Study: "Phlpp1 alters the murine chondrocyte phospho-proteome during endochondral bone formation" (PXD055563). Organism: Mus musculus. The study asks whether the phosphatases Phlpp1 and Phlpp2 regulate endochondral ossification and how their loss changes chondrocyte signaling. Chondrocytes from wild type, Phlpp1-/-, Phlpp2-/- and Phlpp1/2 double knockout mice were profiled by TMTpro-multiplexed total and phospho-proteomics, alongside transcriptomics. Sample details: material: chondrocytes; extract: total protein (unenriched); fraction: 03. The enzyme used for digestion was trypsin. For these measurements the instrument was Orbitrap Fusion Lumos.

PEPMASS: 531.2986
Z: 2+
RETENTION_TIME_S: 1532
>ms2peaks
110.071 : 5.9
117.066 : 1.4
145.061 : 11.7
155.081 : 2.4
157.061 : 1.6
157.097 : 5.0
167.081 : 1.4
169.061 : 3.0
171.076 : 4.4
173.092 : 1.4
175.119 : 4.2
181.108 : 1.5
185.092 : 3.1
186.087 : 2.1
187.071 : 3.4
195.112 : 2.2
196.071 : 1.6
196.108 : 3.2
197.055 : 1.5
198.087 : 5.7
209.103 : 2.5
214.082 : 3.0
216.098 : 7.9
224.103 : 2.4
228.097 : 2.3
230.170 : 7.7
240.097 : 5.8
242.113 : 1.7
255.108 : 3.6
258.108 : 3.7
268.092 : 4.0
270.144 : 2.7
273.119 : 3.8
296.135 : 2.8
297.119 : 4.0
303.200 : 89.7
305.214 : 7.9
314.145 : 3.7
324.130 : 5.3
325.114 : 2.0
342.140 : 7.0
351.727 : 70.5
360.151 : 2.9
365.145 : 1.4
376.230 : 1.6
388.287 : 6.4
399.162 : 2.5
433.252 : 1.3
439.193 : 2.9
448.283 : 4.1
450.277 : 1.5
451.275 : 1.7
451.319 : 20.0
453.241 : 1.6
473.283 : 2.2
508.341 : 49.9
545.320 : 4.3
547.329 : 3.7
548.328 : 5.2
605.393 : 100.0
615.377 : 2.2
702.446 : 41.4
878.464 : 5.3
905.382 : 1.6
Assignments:
  451.32 y1 +K[+304.2071]
  508.34 y2 +G
  605.39 y3 +P
  702.45 y4 +P
  351.73 y4²⁺
  145.06 b2 +SG
  216.10 b3 +A
  273.12 b4 +G
  360.15 b5 +S
  198.09 b3-H2O
  255.11 b4-H2O
  342.14 b5-H2O
  439.19 b6-H2O
  117.07 a2
  155.08 PG internal
  157.10 SP-CO internal
  167.08 SP-H2O internal
  185.09 SP internal
  186.09 GAG internal
  195.11 PP internal
  224.10 GSP-H2O internal
  242.11 GSP internal
  305.21 tag ion
Match: SGAGSPPGK[+304.2071]
Assignment confidence: 99%
Could also be: none found
Elemental formula: C39[13C]7H77N11[15N]2O15
Monoisotopic mass: 1060.5838 Da
Precursor error: -1.1 ppm
Backbone bonds with an ion: 7 of 8
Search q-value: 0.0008
Protein match: Serine/arginine repetitive matrix protein 2 (Srrm2, Q8BTI8)
Location: 1175-1183
Taxon: Mus musculus
Observed mass: 1060.583 Da